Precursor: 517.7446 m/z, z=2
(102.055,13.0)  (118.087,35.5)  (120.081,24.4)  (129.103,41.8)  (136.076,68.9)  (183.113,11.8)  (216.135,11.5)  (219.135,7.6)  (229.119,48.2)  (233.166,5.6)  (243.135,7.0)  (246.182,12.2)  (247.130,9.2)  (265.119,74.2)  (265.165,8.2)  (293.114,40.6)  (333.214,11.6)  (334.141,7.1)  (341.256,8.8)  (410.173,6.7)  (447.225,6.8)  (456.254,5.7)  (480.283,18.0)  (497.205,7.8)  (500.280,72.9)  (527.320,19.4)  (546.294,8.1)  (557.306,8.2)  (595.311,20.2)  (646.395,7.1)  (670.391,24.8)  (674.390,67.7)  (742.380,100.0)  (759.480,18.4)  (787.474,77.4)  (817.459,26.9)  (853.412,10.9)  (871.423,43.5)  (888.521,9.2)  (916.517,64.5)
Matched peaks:
immonium E 102.055
y1 118.087
immonium F 120.081
immonium Y 136.076
int(SK) 216.135
y2 246.182
a2 265.119
b2 293.114
y3 333.214
int(FDF) 410.173
y4 480.283
int(FDFS) 497.205
y5 595.311
y6 742.380
y7-H2O 853.412
y7 871.423
Rank 1: YEFDFSKV
Conf.: secure
Chemical formula: C50H67N9O15
Intensity explained: 47%
Residues whose order the peaks leave open: none

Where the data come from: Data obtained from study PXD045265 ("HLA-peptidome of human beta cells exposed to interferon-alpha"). Sampled organism(s): Homo sapiens. Experimental condition: strain: ECN90 beta-cell line; material: pancreatic beta cells; treatment: interferon-alpha; fraction: odd HPLC fractions pool. Protease: none. Run on Q Exactive HF.